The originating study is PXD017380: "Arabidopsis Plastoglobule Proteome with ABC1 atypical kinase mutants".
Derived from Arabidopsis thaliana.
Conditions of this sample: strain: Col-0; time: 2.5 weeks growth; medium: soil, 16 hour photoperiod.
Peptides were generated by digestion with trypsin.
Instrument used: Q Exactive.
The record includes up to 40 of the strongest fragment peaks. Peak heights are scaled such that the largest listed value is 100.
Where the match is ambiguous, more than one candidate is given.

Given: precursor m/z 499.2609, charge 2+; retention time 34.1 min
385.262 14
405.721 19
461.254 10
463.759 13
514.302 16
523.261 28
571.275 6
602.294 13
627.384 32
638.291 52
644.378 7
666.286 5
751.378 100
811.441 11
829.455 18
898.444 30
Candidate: VFIDNFSR
Posterior probability: 99%
Modifications: none; Elemental formula: C46H68N12O13; Bond coverage: 4 of 7
Marked peaks: 523.261 -> y4, 638.291 -> y5, 751.378 -> y6, 898.444 -> y7